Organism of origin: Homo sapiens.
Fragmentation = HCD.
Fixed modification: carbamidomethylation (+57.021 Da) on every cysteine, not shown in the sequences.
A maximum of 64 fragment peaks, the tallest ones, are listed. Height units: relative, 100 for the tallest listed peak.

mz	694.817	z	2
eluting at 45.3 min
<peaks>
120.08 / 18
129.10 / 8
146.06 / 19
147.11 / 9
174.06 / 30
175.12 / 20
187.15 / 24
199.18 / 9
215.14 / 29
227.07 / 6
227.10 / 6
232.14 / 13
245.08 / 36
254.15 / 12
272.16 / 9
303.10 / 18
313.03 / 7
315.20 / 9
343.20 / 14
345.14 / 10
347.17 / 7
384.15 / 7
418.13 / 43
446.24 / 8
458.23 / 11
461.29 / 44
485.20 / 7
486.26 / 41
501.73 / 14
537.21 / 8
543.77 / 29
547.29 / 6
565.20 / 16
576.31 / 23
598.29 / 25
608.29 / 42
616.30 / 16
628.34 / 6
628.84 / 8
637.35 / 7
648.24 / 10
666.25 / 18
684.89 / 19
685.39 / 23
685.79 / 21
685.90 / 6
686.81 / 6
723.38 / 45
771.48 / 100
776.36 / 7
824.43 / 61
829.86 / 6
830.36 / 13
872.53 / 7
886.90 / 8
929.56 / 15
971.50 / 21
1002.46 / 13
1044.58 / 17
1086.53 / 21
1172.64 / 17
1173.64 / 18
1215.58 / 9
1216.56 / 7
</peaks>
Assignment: (ac)-MEDFTFDGTKR
Chance of being right: 99%
PTMs: acetylation on the N-terminus
From protein: Sulfotransferase 1C4 (SULT1C4, O75897)
Residues: 6-16
Precursor neutral mass: 1387.619 Da
Assigned peaks:
mz,ion
120.08,immonium F
146.06,a1
174.06,b1
175.12,y1
227.07,int. ED-H2O
245.08,int. ED
303.10,b2
418.13,b3
461.29,y4
486.26,y8(2+)
537.21,a4
543.77,y9(2+)
565.20,b4
576.31,y5
608.29,y10(2+)
648.24,b5-H2O
666.25,b5
723.38,y6
824.43,y7
971.50,y8
1086.53,y9
1215.58,y10